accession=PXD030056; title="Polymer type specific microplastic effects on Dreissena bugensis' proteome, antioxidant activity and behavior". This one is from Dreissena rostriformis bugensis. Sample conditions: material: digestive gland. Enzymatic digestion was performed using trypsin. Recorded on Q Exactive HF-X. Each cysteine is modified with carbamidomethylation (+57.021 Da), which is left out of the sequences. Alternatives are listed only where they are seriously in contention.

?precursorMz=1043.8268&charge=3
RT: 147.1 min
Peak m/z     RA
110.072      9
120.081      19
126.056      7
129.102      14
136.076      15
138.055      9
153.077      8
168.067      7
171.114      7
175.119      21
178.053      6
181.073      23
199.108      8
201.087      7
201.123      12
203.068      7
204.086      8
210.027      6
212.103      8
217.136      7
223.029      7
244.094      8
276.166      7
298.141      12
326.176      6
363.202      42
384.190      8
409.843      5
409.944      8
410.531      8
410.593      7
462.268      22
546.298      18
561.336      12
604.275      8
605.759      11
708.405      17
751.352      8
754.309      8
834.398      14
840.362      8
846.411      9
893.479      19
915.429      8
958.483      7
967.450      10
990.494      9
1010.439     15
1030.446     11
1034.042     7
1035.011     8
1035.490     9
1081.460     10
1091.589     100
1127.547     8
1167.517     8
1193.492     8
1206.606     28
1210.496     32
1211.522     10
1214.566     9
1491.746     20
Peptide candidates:
#1 [Carbamyl]-HPQPSFGTDAEIDSLGDLDPTGQFVVSTR - weak
Observed mass: 3128.459 Da
Explained peaks: y(1) = 175.119, y(2) = 276.166, y(3) = 363.202, y(4) = 462.268, y(5) = 561.336, y(6) = 708.405, y(8) = 893.479, y(10) = 1091.589, y(10)++ = 546.298, y(11) = 1206.606, y(14) = 1491.746, b(1) = 181.073, b(9) = 1010.439, b(10) = 1081.460, b(11) = 1210.496, b(11)++ = 605.759, b(23)++ = 1211.522, b(11)-NH3 = 1193.492, a(1) = 153.077, internal LG = 171.114, internal PT = 199.108, internal AE = 201.087, internal SL = 201.123, internal DS = 203.068, internal PTGQ = 384.190, immonium H = 110.072, immonium F = 120.081